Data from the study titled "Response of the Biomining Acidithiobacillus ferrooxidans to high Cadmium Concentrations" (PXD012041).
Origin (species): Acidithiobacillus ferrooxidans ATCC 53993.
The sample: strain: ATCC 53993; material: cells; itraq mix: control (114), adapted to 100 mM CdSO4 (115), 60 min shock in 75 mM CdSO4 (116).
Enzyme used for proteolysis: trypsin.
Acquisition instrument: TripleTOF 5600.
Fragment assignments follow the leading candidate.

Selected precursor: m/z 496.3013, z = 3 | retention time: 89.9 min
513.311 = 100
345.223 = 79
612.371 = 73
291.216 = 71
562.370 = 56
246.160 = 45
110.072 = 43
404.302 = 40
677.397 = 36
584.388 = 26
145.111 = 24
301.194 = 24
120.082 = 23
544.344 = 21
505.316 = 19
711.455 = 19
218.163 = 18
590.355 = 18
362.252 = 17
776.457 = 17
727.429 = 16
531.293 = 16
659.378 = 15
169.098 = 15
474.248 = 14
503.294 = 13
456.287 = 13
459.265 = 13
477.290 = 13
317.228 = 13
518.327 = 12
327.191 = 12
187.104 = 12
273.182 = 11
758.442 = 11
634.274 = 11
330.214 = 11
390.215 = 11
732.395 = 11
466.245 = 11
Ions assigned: 291.216 (y1), 404.302 (y2), 562.370 (y4), 677.397 (y5), 776.457 (y6), 246.160 (b1), 345.223 (b2), 513.311 (b4), 711.455 (b6), 659.378 (y5-H2O), 758.442 (y6-H2O), 612.371 (y11-H2O^2), 218.163 (a1), 317.228 (a2), 169.098 (internal PA), 145.111 (intact tag)
Leading candidate: [iTRAQ4plex]-TVPAVVVDGTLK[iTRAQ4plex] (confidence 99%)
Molecular formula: C62[13C]6H119N15[15N]2O19; Monoisotopic mass: 1485.9010 Da; Mass error: -12.7 ppm; Matched intensity: 62%; Source protein: Thioredoxin family protein (DN052_10650, A0A2W1KNF8); Location: 53-64; Order taken from the database: P3-A4, G9-T10